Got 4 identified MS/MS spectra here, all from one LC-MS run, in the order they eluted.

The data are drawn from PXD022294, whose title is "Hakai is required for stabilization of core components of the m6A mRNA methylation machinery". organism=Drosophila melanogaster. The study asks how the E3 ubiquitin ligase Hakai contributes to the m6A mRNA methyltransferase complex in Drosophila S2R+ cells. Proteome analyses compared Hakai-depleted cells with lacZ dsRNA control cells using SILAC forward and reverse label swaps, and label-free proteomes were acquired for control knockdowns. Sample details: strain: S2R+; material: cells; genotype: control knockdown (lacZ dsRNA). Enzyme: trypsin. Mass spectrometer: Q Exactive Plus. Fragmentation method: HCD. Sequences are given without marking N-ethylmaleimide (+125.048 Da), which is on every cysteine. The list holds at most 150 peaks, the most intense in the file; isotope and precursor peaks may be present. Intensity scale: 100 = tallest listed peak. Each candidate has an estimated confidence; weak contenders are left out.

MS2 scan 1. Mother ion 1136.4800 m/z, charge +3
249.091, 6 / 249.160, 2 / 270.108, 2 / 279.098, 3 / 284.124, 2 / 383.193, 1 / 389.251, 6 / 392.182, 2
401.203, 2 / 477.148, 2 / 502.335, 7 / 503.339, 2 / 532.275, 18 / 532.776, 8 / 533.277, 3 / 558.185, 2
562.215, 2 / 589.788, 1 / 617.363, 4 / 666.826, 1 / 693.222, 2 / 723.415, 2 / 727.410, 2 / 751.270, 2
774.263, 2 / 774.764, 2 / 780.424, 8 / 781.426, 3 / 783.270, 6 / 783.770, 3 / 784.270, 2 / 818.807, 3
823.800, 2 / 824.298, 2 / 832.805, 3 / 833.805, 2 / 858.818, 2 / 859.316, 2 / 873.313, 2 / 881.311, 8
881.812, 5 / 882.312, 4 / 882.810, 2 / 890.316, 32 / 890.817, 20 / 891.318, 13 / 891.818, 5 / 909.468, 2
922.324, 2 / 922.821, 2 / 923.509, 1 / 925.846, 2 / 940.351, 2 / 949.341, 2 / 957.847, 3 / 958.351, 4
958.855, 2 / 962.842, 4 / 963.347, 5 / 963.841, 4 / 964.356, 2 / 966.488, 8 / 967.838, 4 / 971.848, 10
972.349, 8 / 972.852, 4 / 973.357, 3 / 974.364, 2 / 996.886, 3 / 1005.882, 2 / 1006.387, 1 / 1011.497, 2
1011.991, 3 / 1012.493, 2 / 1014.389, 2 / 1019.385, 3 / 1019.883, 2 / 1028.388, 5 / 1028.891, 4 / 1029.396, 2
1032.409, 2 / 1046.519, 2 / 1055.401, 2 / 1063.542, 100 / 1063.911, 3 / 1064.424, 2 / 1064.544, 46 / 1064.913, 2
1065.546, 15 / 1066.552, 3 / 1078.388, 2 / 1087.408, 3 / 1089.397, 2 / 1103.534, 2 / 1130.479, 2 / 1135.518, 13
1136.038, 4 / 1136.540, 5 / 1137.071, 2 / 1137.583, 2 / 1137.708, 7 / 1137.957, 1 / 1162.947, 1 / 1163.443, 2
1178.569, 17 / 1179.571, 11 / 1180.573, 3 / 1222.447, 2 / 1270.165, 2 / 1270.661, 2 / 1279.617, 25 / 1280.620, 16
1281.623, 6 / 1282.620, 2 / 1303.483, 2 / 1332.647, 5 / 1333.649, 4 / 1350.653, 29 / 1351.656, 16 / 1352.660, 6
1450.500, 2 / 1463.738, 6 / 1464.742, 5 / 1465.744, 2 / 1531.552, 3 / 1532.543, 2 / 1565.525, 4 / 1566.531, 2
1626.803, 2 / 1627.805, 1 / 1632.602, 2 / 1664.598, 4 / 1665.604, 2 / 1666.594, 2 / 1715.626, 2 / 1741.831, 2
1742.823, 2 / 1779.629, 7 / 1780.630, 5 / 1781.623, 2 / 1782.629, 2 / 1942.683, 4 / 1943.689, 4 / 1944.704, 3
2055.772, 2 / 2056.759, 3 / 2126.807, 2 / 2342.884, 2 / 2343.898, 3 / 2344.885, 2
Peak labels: 389.251 y3 +TIR, 502.335 y4 +I, 617.363 y5 +D, 780.424 y6 +Y, 909.468 y7 +E, 966.488 y8 +G, 1063.542 y9 +P, 532.275 y9^2, 1178.569 y10 +D, 589.788 y10^2, 1279.617 y11 +T, 1350.653 y12 +A, 1463.738 y13 +L, 1626.803 y14 +Y, 1741.831 y15 +D, 249.091 b2 +M[Oxidation]T, 477.148 b3 +C, 693.222 b5 +TD, 1078.388 b8 +NRD, 1222.447 b10 +GS, 1450.500 b11 +C, 1565.525 b12 +D, 783.270 b12^2, 1664.598 b13 +V, 832.805 b13^2, 1779.629 b14 +D, 890.316 b14^2, 1942.683 b15 +Y, 971.848 b15^2, 2055.772 b16 +L, 1028.388 b16^2, 2126.807 b17 +A, 1063.911 b17^2, 2342.884 b19 +TD, 1046.519 y9-NH3, 1332.647 y12-H2O, 666.826 y12-H2O^2, 1014.389 b8-CH4SO, 774.263 b12-H2O^2, 823.800 b13-H2O^2, 1715.626 b14-CH4SO, 881.311 b14-H2O^2, 962.842 b15-H2O^2, 1019.385 b16-H2O^2, 1055.401 b17-NH3^2, 1162.947 b19-H2O^2, 270.108 int DPG, 279.098 int DY, 284.124 int PGE, 392.182 int DYL, 401.203 int LATD, 558.185 int CDVD, 562.215 int PGEYD, 503.339 y4 isotope, 532.776 y9^2 isotope, 533.277 y9^2 2nd isotope, 774.764 b12-H2O^2 isotope, 781.426 y6 isotope, 783.770 b12^2 isotope, 784.270 b12^2 2nd isotope, 824.298 b13-H2O^2 isotope, 881.812 b14-H2O^2 isotope, 882.312 b14-H2O^2 2nd isotope, 882.810 b14-H2O^2 3rd isotope, 890.817 b14^2 isotope, 891.318 b14^2 2nd isotope, 891.818 b14^2 3rd isotope, 963.347 b15-H2O^2 isotope, 963.841 b15-H2O^2 2nd isotope, 972.349 b15^2 isotope, 972.852 b15^2 2nd isotope, 973.357 b15^2 3rd isotope, 1019.883 b16-H2O^2 isotope, 1028.891 b16^2 isotope, 1029.396 b16^2 2nd isotope, 1064.544 y9 isotope, 1065.546 y9 2nd isotope, 1066.552 y9 3rd isotope, 1163.443 b19-H2O^2 isotope, 1179.571 y10 isotope, 1180.573 y10 2nd isotope, 1280.620 y11 isotope, 1281.623 y11 2nd isotope, 1282.620 y11 3rd isotope, 1333.649 y12-H2O isotope, 1351.656 y12 isotope, 1352.660 y12 2nd isotope, 1464.742 y13 isotope, 1465.744 y13 2nd isotope, 1566.531 b12 isotope, 1627.805 y14 isotope, 1665.604 b13 isotope, 1666.594 b13 2nd isotope, 1742.823 y15 isotope, 1780.630 b14 isotope, 1781.623 b14 2nd isotope, 1782.629 b14 3rd isotope, 1943.689 b15 isotope, 1944.704 b15 2nd isotope, 2056.759 b16 isotope, 2343.898 b19 isotope, 2344.885 b19 2nd isotope
Proposed peptides:
1. M[Oxidation]TCTDNRDGSCDVDYLATDPGEYDITIR with an M+2 precursor	high, 99%

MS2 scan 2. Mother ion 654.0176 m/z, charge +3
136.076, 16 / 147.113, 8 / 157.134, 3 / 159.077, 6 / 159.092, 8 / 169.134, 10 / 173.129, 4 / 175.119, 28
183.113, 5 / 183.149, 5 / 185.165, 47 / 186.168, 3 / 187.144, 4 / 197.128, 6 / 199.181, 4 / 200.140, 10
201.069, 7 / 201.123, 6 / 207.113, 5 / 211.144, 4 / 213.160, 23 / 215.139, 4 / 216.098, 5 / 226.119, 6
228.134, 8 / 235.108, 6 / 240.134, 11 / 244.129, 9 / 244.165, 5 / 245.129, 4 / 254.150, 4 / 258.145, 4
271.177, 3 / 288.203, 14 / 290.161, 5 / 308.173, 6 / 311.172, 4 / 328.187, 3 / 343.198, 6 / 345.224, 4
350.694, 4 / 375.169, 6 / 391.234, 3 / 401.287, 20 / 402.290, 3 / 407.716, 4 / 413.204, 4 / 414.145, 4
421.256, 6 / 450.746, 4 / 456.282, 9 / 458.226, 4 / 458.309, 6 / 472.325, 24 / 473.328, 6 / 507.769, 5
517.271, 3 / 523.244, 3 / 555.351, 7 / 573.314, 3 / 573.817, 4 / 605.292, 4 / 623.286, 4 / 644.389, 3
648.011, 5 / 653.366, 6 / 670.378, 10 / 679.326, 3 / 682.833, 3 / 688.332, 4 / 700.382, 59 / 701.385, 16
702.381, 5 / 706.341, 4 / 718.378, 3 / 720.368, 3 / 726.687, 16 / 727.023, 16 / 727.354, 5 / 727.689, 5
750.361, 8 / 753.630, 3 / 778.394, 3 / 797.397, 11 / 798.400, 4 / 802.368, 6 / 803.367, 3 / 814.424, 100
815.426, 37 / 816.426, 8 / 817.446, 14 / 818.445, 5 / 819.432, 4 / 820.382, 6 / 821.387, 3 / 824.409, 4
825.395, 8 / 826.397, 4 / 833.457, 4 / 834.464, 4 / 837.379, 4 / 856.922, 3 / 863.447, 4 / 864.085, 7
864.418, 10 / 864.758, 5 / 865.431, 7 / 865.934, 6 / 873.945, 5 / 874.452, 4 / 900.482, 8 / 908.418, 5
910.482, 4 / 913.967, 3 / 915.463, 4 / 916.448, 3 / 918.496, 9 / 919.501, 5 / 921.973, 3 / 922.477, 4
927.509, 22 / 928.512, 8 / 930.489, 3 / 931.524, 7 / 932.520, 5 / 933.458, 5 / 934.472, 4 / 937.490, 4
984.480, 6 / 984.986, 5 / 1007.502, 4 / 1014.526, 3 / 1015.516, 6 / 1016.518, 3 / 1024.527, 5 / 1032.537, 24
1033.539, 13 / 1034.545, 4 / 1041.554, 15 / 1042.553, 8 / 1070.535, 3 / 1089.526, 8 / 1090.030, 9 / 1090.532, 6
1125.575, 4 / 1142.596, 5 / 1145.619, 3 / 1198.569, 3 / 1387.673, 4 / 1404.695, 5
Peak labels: 175.119 y1 +R, 288.203 y2 +I, 401.287 y3 +L, 472.325 y4 +A, 700.382 y5 +C, 350.694 y5^2, 814.424 y6 +N, 407.716 y6^2, 927.509 y7 +L, 1041.554 y8 +N, 1142.596 y9 +T, 1404.695 y11 +DF, 873.945 y14^2 +DKV, 930.489 y15^2 +L, 213.160 b2 +VL, 328.187 b3 +D, 456.282 b4 +K, 555.351 b5 +V, 670.378 b6 +D, 817.446 b7 +F, 918.496 b8 +T, 1032.537 b9 +N, 1145.619 b10 +L, 573.314 b10^2, 271.177 y2-NH3, 797.397 y6-NH3, 910.482 y7-NH3, 1024.527 y8-NH3, 1125.575 y9-NH3, 1387.673 y11-NH3, 921.973 y15-NH3^2, 900.482 b8-H2O, 450.746 b8-H2O^2, 1014.526 b9-H2O, 1015.516 b9-NH3, 507.769 b9-H2O^2, 185.165 a2, 648.011 precursor-NH3^3, 200.140 int NL-CO, 216.098 int TN, 228.134 int NL, 244.129 int DK, 343.198 int DKV, 414.145 int NCA, 458.226 int DKVD, 186.168 a2 isotope, 402.290 y3 isotope, 473.328 y4 isotope, 573.817 b10^2 isotope, 701.385 y5 isotope, 798.400 y6-NH3 isotope, 815.426 y6 isotope, 816.426 y6 2nd isotope, 818.445 b7 isotope, 874.452 y14^2 isotope, 919.501 b8 isotope, 922.477 y15-NH3^2 isotope, 928.512 y7 isotope, 1016.518 b9-NH3 isotope, 1033.539 b9 isotope, 1034.545 b9 2nd isotope, 1042.553 y8 isotope
Proposed peptides:
1. VLDKVDFTNLNCALIR with an M+1 precursor	high, 99%

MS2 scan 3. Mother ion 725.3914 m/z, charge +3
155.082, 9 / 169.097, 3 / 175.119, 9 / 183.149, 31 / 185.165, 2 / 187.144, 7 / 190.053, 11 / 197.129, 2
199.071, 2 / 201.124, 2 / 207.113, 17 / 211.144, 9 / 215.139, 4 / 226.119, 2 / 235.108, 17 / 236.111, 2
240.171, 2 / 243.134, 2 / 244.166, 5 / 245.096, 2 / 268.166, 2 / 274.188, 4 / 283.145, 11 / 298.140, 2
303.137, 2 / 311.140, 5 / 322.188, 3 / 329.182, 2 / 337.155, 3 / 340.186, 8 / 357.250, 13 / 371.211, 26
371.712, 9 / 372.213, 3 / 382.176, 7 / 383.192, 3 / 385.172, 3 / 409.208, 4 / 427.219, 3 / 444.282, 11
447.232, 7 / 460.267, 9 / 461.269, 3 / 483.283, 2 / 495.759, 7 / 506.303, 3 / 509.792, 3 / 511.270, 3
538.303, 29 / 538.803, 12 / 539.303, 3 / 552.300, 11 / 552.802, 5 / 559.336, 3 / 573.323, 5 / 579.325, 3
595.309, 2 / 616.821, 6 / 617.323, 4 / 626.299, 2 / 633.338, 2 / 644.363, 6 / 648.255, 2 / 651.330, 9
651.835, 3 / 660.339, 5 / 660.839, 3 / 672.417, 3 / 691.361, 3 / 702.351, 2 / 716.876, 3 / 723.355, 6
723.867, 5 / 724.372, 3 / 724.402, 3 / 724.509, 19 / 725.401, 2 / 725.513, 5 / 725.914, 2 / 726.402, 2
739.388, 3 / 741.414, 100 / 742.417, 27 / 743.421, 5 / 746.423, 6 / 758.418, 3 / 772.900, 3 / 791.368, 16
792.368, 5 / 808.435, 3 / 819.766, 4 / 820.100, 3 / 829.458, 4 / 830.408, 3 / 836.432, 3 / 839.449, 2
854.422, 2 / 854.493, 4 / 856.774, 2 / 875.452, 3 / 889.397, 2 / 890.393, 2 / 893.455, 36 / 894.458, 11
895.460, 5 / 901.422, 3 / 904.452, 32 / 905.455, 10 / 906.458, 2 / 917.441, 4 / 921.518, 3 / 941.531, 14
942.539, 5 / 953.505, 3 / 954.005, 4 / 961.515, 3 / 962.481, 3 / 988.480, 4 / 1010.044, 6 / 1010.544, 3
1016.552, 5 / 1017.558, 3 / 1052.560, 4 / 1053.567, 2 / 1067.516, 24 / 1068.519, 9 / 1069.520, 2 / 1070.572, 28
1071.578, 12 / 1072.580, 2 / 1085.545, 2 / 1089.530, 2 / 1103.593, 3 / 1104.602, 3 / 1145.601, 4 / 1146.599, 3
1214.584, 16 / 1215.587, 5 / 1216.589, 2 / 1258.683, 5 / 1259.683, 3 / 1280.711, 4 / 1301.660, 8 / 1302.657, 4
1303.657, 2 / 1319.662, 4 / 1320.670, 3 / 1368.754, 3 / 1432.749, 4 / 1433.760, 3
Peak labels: 357.250 y3 +PLK, 444.282 y4 +S, 573.323 y5 +E, 644.363 y6 +A, 741.414 y7 +P, 371.211 y7^2, 854.493 y8 +L, 941.531 y9 +S, 1070.572 y10 +E, 1280.711 y12 +PI, 839.449 y15^2 +HIM[Oxidation], 953.505 y17^2 +DL, 1010.044 y18^2 +L, 155.082 b2 +GP, 268.166 b3 +L, 383.192 b4 +D, 633.338 b6 +LH, 746.423 b7 +I, 893.455 b8 +M[Oxidation], 447.232 b8^2, 495.759 b9^2 +P, 1103.593 b10 +I, 552.300 b10^2, 616.821 b11^2 +E, 1319.662 b12 +S, 660.339 b12^2, 1432.749 b13 +L, 716.876 b13^2, 1052.560 y10-H2O, 829.458 b8-CH4SO, 875.452 b8-H2O, 1301.660 b12-H2O, 651.330 b12-H2O^2, 1368.754 b13-CH4SO, 240.171 a3, 169.097 int PA, 183.149 int PL-CO, 201.124 int SL, 211.144 int PL, 215.139 int IE-CO, 243.134 int IE, 245.096 int M[Oxidation]P, 298.140 int PAE, 340.186 int PIE, 385.172 int PAES, 427.219 int PIES, 511.270 int LHIM[Oxidation], 595.309 int PAESPL, 371.712 y7^2 isotope, 372.213 y7^2 2nd isotope, 552.802 b10^2 isotope, 617.323 b11^2 isotope, 651.835 b12-H2O^2 isotope, 660.839 b12^2 isotope, 742.417 y7 isotope, 743.421 y7 2nd isotope, 894.458 b8 isotope, 895.460 b8 2nd isotope, 942.539 y9 isotope, 954.005 y17^2 isotope, 1010.544 y18^2 isotope, 1053.567 y10-H2O isotope, 1071.578 y10 isotope, 1072.580 y10 2nd isotope, 1104.602 b10 isotope, 1302.657 b12-H2O isotope, 1303.657 b12-H2O 2nd isotope, 1320.670 b12 isotope, 1433.760 b13 isotope
Proposed peptides:
1. GPLDLHIM[Oxidation]PIESLPAESPLK with an M+1 precursor	high, 99%

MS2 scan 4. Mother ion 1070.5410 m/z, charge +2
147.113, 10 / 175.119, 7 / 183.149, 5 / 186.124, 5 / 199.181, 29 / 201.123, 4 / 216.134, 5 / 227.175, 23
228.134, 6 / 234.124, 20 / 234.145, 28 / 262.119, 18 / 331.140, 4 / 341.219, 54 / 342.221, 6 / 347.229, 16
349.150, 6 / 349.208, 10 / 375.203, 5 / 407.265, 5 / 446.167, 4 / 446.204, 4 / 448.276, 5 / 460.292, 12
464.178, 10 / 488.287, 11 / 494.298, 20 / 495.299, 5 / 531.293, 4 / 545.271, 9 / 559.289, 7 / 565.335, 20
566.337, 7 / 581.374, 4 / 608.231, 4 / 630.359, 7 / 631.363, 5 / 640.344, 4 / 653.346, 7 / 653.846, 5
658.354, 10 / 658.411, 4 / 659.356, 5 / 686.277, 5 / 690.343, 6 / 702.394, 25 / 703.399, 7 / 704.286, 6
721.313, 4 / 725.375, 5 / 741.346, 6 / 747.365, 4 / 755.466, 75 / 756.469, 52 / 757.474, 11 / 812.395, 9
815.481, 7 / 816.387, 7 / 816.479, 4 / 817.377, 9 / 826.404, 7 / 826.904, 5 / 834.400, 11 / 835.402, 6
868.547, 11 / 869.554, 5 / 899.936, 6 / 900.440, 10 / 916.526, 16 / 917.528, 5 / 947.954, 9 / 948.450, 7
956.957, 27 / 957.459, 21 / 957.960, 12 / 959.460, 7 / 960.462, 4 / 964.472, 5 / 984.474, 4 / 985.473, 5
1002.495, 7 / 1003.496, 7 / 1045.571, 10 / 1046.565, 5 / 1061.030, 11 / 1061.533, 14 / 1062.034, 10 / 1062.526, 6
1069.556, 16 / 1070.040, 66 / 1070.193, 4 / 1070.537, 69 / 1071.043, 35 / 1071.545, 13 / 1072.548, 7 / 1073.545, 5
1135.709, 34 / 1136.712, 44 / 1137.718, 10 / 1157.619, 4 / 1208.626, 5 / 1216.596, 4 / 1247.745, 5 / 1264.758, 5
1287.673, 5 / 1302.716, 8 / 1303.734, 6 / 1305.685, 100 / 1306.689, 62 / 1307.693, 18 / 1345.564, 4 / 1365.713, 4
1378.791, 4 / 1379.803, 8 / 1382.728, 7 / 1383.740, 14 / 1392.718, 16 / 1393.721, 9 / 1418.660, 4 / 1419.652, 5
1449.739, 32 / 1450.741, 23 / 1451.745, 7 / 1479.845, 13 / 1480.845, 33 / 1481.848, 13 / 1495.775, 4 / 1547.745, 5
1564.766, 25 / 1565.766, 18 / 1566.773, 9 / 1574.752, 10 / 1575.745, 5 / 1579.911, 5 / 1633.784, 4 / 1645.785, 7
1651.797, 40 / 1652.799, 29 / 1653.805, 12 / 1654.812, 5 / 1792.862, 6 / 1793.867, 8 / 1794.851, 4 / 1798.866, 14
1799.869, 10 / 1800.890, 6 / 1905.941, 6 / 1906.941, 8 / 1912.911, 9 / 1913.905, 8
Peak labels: 147.113 y1 +K, 234.145 y2 +S, 347.229 y3 +I, 494.298 y4 +F, 565.335 y5 +A, 702.394 y6 +H, 815.481 y7 +L, 916.526 y8 +T, 1045.571 y9 +E, 1208.626 y10 +Y, 1305.685 y11 +P, 653.346 y11^2, 1392.718 y12 +S, 1449.739 y13 +G, 725.375 y13^2, 1564.766 y14 +D, 1651.797 y15 +S, 826.404 y15^2, 1798.866 y16 +F, 899.936 y16^2, 1912.911 y17 +N, 956.957 y17^2, 227.175 b2 +LI, 341.219 b3 +N, 488.287 b4 +F, 690.343 b6 +SD, 747.365 b7 +G, 834.400 b8 +S, 1574.752 b14, 1645.785 b15 +A, 1792.862 b16 +F, 1905.941 b17 +I, 216.134 y2-H2O, 1287.673 y11-H2O, 1547.745 y14-NH3, 1633.784 y15-H2O, 947.954 y17-H2O^2, 816.387 b8-H2O, 817.377 b8-NH3, 199.181 a2, 460.292 a4, 1061.030 precursor-H2O^2, 1070.040 precursor^2, 201.123 int IS, 228.134 int IN, 234.124 int NF-CO, 262.119 int NF, 331.140 int NFS-H2O, 349.150 int NFS, 375.203 int INF, 464.178 int NFSD, 342.221 b3 isotope, 495.299 y4 isotope, 566.337 y5 isotope, 653.846 y11^2 isotope, 703.399 y6 isotope, 816.479 y7 isotope, 826.904 y15^2 isotope, 835.402 b8 isotope, 900.440 y16^2 isotope, 917.528 y8 isotope, 948.450 y17-H2O^2 isotope, 957.459 y17^2 isotope, 957.960 y17^2 2nd isotope, 1046.565 y9 isotope, 1061.533 precursor-H2O^2 isotope, 1062.034 precursor-H2O^2 2nd isotope, 1062.526 precursor-H2O^2 3rd isotope, 1070.537 precursor^2 isotope, 1071.043 precursor^2 2nd isotope, 1071.545 precursor^2 3rd isotope, 1306.689 y11 isotope, 1307.693 y11 2nd isotope, 1393.721 y12 isotope, 1450.741 y13 isotope, 1451.745 y13 2nd isotope, 1565.766 y14 isotope, 1566.773 y14 2nd isotope, 1575.745 b14 isotope, 1652.799 y15 isotope, 1653.805 y15 2nd isotope, 1654.812 y15 3rd isotope, 1793.867 b16 isotope, 1799.869 y16 isotope, 1906.941 b17 isotope, 1913.905 y17 isotope
Proposed peptides:
1. LINFSDGSPYETLHAFISK with an M+1 precursor	high, 99%